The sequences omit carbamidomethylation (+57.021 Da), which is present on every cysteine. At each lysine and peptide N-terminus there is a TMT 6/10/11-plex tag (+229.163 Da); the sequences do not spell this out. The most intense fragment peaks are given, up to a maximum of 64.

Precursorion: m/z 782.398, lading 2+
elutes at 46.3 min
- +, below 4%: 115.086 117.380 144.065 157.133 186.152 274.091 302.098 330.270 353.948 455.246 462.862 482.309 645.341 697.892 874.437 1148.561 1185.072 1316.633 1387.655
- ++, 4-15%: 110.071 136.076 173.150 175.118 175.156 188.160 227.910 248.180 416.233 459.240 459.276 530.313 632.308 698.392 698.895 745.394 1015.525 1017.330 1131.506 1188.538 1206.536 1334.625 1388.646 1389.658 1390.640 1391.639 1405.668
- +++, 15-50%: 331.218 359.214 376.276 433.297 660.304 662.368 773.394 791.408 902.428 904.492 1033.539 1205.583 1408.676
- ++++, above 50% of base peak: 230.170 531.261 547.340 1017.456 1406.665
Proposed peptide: EGDELEDNGK
Reliability: firm, 99%
Competing matches: nothing close
Elemental formula: C59[13C]8H108N14[15N]2O26
Intensity explained: 66%
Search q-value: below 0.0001
Protein match: AP-3 complex subunit beta-1 (AP3B1, O00203)
Position in protein: 262-271
Precursor neutral mass: 1562.781 Da
Fragment annotation: 230.170 tag ion; 531.261 b(3); 1017.456 b(7); 547.340 y(3); 660.304 b(4); 773.394 b(5); 1033.539 y(7); 433.297 y(2); 359.214 b(1); 902.428 b(6); 662.368 y(4); 376.276 y(1); 331.218 a(1); 1205.583 y(9); 791.408 y(5); 904.492 y(6); 632.308 a(4); 1131.506 b(8); 745.394 a(5); 530.313 y(3)-17; 1015.525 y(7)-18; 416.233 b(2); 645.341 y(4)-17; 1148.561 y(8); 874.437 a(6); 302.098 internal GDE

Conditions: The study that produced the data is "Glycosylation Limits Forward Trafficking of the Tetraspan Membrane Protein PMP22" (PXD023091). The material is from Homo sapiens. The study asks how N-glycosylation and ER quality control factors limit plasma membrane trafficking of PMP22 and its Charcot-Marie-Tooth disease variants. Myc-tagged wild type, glycosylation-deficient N41Q and unstable L16P PMP22 were expressed in HEK293 cells and co-immunoprecipitated with anti-myc beads; interacting proteins were quantified by TMT 6-plex against mock (untagged) controls. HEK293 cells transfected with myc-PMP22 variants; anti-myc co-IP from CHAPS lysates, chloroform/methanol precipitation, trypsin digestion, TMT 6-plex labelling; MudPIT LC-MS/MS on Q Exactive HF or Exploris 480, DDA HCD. The sample was digested using trypsin. Which fragmentation method? HCD.